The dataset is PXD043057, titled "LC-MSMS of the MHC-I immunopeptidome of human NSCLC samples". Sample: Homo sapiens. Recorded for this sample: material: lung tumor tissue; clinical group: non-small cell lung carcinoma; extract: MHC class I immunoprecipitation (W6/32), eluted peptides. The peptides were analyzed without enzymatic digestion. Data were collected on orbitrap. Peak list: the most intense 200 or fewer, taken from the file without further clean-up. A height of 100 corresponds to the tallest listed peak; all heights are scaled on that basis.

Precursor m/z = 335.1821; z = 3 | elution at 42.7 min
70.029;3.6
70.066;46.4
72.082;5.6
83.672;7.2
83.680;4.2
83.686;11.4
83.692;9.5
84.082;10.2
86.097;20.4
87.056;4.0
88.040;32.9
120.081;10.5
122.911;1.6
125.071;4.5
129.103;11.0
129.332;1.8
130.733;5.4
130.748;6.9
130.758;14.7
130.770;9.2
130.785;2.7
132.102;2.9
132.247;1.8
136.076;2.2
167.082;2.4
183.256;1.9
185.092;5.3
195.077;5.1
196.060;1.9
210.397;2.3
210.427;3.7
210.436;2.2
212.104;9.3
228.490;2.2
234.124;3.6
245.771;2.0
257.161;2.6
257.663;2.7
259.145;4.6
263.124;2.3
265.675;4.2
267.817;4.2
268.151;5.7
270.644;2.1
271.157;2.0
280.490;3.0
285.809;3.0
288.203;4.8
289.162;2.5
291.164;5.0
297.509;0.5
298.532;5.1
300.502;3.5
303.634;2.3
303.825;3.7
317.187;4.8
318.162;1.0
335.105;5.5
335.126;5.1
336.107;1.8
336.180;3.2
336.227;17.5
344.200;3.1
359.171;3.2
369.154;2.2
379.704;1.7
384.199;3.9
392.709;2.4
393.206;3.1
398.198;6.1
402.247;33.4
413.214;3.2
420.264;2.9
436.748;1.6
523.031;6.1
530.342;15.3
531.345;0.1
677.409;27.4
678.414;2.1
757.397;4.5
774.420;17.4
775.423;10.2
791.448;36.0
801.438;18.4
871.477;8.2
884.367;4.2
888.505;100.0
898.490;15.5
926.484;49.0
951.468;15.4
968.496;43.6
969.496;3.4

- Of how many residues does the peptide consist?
  Length: 8 residues.

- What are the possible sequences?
  DPNFKNRL, probability 0.99

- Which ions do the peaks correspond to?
  y7 888.505
imm(P) 70.066
y6 791.448
y3 402.247
a1 88.040
y5 677.409
imm(L/I) 86.097
y6-17 774.420
y4 530.342
imm(F) 120.081
y6-17 M+1 775.423
imm(K-17) 84.082
int PN 212.104
y7-17 871.477
a2 185.092
b2-18 195.077
y2 288.203
y4^2 265.675
imm(N) 87.056
int PNF 359.171
y1 132.102
y4-17^2 257.161
y5 M+1 678.414
y4 M+1 531.345

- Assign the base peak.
  Peak m/z 888.505 -> y7: the last 7 residues (PNFKNRL), charge 1+.

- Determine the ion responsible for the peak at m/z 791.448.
  What appears at m/z 791.448 is y6, namely the last 6 residues (NFKNRL), charge 1+.